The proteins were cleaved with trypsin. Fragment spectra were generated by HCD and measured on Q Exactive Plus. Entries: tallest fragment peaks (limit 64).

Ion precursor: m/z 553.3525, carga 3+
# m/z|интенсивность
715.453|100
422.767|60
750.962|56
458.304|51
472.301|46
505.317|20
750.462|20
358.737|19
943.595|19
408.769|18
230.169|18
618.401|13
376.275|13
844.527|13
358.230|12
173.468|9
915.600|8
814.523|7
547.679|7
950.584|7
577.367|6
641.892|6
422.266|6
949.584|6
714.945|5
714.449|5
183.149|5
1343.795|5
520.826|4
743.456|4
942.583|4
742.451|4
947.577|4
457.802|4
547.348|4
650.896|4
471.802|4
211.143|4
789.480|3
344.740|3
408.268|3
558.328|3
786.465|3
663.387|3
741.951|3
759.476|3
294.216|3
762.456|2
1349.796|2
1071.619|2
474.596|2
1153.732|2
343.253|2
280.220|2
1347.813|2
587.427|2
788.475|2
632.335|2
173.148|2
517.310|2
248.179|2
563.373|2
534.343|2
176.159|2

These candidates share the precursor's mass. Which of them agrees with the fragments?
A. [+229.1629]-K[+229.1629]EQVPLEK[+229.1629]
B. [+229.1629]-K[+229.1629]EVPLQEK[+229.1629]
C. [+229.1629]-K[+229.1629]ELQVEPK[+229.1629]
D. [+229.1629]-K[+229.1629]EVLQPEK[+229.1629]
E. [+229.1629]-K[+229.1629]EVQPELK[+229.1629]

Answer: A
Totals of matched b and y ions: 19 for A, 13 for B, 8 for C, 13 for D and 16 for E.

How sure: very high
Ion assignments: 183.149 -> PL-CO internal; 211.143 -> PL internal; 230.169 -> intact tag; 294.216 -> b(1)++; 358.230 -> y(4)++; 358.737 -> b(2)++; 376.275 -> y(1); 422.767 -> b(3)++; 472.301 -> b(4)++; 505.317 -> y(2); 520.826 -> b(5)++; 547.348 -> precursor-H2O+++; 547.679 -> precursor-NH3+++; 577.367 -> b(6)++; 587.427 -> b(1); 618.401 -> y(3); 641.892 -> b(7)++; 715.453 -> y(4); 814.523 -> y(5); 844.527 -> b(3); 915.600 -> a(4); 942.583 -> y(6); 943.595 -> b(4); 1071.619 -> y(7); 1153.732 -> b(6)